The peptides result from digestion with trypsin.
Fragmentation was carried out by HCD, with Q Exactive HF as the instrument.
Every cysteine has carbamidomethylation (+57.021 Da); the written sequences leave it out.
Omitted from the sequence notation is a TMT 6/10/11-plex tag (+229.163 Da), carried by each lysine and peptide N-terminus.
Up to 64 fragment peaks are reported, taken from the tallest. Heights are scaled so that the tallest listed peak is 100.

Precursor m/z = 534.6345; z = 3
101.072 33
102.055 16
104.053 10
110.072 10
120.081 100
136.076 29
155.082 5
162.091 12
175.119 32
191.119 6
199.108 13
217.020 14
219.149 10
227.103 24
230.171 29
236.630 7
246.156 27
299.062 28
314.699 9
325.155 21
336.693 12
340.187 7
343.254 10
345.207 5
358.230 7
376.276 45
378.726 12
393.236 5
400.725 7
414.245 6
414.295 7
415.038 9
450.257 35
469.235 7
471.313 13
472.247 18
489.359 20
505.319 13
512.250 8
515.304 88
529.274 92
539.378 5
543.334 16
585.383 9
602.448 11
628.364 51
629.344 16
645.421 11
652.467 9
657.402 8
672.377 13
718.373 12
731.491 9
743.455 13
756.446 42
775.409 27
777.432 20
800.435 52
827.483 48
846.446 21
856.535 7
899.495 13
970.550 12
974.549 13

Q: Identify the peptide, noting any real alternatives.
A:
1) IGDLQAFVGPEAR [near certain, 99%]

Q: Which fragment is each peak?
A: 101.072 (imm Q) | 102.055 (imm E) | 120.081 (imm F) | 155.082 (internal GP) | 175.119 (y(1)) | 199.108 (internal PE-CO) | 227.103 (internal PE) | 230.171 (cleaved tag) | 236.630 (y(4)^2+) | 246.156 (y(2)) | 343.254 (b(1)) | 472.247 (y(4)) | 512.250 (y(5)-NH3) | 515.304 (b(3)) | 529.274 (y(5)) | 756.446 (b(5)) | 775.409 (y(7)) | 827.483 (b(6)) | 846.446 (y(8)) | 974.549 (b(7))

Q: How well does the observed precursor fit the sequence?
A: Theory gives m/z 534.6331; the error is then +2.5 ppm.

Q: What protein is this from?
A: Amino acid transporter heavy chain SLC3A2 (Slc3a2, Q794F9), residues 120 to 132.